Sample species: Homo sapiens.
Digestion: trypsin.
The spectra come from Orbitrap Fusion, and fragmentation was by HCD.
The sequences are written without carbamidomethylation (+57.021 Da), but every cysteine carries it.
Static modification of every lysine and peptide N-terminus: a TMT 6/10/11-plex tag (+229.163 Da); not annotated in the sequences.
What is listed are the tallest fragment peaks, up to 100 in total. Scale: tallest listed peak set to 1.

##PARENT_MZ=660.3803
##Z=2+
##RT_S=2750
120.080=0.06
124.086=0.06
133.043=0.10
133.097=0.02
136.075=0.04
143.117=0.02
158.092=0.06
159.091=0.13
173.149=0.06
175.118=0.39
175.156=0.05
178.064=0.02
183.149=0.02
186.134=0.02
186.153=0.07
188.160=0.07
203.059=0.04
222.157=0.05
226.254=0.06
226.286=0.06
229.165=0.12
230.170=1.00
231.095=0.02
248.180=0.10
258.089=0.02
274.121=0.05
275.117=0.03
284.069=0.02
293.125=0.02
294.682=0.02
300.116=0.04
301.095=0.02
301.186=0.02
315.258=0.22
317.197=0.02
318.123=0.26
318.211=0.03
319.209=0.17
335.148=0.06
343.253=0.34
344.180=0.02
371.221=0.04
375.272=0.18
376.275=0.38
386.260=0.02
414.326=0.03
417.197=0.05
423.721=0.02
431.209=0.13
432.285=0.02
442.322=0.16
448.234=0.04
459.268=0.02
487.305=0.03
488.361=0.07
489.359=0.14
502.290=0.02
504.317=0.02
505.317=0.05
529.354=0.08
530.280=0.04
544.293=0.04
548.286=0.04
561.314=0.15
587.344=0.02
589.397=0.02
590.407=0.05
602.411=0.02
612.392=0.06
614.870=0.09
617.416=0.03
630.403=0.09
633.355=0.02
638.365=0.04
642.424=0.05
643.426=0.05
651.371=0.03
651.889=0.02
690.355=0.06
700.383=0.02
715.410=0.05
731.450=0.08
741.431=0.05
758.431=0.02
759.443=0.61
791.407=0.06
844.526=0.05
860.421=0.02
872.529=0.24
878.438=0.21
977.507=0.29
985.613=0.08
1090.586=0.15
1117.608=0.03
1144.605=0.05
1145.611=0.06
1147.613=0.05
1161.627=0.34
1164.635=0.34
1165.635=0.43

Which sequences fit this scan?
  LVSTEILCR (confidence 0.99)

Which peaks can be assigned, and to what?
tag ion	230.170
b5	759.443
y1	175.118
b1	343.253
y8	977.507
y2-NH3	318.123
b6	872.529
a1	315.258
y7	878.438
b2	442.322
y4	561.314
y3-NH3	431.209
imm C(cam)	133.043
b4	630.403
b7	985.613
a5	731.450
b3	529.354
y1-NH3	158.092
y6	791.407
y2	335.148
b4-H2O	612.392
y5	690.355
a6	844.526
b5-H2O	741.431
int. VSTE	417.197
y3	448.234
y4-NH3	544.293
a2	414.326
prec-H2O²⁺	651.371
y7-H2O	860.421
int. TEI	344.180

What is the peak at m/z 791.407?
m/z 791.407 is y6: the last 6 residues (TEILCR), charge 1+.

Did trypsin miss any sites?
No, none.

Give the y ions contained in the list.
y1, y2, y3, y4, y5, y6, y7 and y8.